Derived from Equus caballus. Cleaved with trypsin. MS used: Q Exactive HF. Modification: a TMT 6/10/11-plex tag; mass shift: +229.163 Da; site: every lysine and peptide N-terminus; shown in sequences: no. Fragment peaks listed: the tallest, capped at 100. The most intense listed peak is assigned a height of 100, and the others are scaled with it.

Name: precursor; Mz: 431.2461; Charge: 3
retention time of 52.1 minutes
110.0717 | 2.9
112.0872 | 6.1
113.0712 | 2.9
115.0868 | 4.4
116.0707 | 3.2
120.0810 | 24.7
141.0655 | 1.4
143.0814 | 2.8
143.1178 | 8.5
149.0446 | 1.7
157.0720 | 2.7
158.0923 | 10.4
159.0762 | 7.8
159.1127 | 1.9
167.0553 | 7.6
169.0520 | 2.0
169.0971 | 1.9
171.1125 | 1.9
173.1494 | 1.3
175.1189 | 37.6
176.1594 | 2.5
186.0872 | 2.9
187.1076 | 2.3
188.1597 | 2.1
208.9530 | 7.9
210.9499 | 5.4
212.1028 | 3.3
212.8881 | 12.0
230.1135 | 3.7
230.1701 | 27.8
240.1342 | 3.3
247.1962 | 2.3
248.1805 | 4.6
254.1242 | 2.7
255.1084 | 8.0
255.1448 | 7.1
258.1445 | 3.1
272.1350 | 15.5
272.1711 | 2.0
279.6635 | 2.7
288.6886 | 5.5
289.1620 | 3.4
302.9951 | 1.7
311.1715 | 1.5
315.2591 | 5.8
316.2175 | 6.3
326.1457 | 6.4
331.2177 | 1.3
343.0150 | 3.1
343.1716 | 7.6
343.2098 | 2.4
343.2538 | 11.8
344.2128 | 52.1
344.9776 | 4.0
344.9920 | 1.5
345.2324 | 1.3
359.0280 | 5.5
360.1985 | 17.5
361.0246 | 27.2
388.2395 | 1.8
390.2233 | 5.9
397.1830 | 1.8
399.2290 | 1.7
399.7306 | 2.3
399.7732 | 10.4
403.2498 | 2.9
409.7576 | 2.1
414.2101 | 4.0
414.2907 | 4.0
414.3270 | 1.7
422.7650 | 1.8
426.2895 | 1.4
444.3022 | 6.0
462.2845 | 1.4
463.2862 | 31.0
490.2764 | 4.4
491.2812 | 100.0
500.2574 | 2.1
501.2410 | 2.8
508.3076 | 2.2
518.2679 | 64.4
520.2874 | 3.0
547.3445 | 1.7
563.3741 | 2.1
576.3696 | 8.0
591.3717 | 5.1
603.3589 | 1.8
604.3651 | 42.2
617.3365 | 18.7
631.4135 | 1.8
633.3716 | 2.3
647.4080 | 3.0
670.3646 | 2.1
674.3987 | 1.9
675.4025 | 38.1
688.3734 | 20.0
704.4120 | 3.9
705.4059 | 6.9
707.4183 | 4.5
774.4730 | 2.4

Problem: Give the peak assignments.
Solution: 175.12 y(1); 289.16 y(2); 360.20 y(3); 518.27 y(5); 617.34 y(6); 688.37 y(7); 344.21 b(1); 491.28 b(2); 604.37 b(3); 675.40 b(4); 774.47 b(5); 158.09 y(1)-NH3; 272.14 y(2)-NH3; 343.17 y(3)-NH3; 414.21 y(4)-NH3; 500.26 y(5)-H2O; 501.24 y(5)-NH3; 670.36 y(7)-H2O; 316.22 a(1); 463.29 a(2); 576.37 a(3); 647.41 a(4); 115.09 internal-AA-CO; 141.07 internal-SA-H2O; 143.08 internal-AA; 143.12 internal-AV-CO; 159.08 internal-SA; 159.11 internal-VS-CO; 169.10 internal-VS-H2O; 171.11 internal-AV; 186.09 internal-AN; 187.11 internal-VS; 212.10 internal-SAA-H2O; 230.11 internal-SAA; 240.13 internal-AVS-H2O; 258.14 internal-AVS; 112.09 immonium R-NH3; 120.08 immonium F; 230.17 cleaved tag

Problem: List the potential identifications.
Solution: NFIAVSAANR (prob. 0.99)

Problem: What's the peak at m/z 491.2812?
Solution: The ion at m/z 491.2812 is b(2), corresponding to the first 2 residues (NF), charge 1+.

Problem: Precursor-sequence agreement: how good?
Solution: Expected m/z 431.2489; deviation -6.4 ppm.

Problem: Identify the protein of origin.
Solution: Myosin light chain kinase 2, skeletal/cardiac muscle (MYLK2, A0A3Q2HGJ6), residues 878 to 887.